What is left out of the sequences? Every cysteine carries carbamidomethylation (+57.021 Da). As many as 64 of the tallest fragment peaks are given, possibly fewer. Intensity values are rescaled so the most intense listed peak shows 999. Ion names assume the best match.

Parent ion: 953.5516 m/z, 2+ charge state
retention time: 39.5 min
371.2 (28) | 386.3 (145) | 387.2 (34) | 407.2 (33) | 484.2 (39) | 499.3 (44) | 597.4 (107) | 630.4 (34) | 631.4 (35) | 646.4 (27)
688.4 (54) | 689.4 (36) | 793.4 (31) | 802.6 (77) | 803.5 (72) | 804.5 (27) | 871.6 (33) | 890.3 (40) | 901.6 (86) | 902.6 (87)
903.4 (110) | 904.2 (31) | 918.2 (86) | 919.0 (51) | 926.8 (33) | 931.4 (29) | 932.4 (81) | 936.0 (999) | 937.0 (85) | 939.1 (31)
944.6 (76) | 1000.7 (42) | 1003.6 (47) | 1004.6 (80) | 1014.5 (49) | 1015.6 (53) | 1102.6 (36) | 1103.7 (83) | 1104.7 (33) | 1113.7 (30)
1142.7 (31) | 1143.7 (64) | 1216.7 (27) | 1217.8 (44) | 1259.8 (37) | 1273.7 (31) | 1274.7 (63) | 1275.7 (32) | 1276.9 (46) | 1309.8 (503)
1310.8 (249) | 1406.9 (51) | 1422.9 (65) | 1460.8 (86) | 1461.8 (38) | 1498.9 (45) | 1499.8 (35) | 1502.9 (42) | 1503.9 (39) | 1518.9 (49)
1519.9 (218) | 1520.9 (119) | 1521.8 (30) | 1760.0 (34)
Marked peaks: 630.4 (y6), 871.6 (y8 +QI), 1000.7 (y9 +E), 1113.7 (y10 +L), 1309.8 (y12 +PV), 1422.9 (y13 +L), 371.2 (b3 +IQE), 484.2 (b4 +L), 597.4 (b5 +L), 793.4 (b7 +PV), 1276.9 (b11), 1760.0 (b16), 386.3 (y4-NH3), 1518.9 (y14-NH3), 1259.8 (b11-NH3), 944.6 (p-H2O^2), 387.2 (y4-NH3 M+1), 1310.8 (y12 M+1)
Ranking:
1. IQELLPVLEQIVQQGAK, probability 0.99
Molecular formula: C86H148N22O26
Backbone bonds with an ion: 8 of 16
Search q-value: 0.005
Order not fixed by the main ion series: I1-E3, P6-V7, Q10-I11, V12-A16

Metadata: Sample species: Eubacterium limosum. Sample details: strain: ATCC 8486; material: cells; medium: defined medium with 50 mM proline betaine; treatment: growth substrate proline betaine. The digestion used trypsin. Spectrometer: Orbitrap Fusion. Fragments were measured at unit resolution, so match them within 0.5 m/z.